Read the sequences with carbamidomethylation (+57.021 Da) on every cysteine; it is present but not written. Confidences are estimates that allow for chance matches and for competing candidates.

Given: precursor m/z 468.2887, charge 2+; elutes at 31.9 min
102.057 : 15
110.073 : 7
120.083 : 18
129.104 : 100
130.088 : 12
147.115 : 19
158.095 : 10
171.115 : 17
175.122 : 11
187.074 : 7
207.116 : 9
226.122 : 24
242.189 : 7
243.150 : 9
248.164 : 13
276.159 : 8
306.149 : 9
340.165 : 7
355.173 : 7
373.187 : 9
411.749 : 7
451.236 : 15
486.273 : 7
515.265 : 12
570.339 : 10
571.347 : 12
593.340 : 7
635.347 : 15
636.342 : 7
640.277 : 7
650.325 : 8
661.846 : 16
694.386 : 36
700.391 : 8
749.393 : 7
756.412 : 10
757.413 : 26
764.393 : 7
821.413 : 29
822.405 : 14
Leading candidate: LKTGFIEK
Estimated probability: 0.95
Chemical formula: C44H74N10O12 | Theoretical neutral mass: 934.5488 Da | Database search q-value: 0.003 | Precursor neutral mass: 934.563 Da
Annotated peaks: y1 at 147.115, y2 at 276.159, y5 at 593.340, y6 at 694.386, y7^2+ at 411.749, b2 at 242.189, y1-18 at 129.104, y1-17 at 130.088, imm(E) at 102.057, imm(F) at 120.083

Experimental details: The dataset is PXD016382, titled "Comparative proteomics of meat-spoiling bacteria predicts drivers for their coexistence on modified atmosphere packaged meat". Sample details: material: bacterial cells; medium: meat simulation medium; time: exponential growth phase. Proteolysis was carried out with trypsin. The spectra come from Q Exactive HF-X, and fragmentation was by HCD.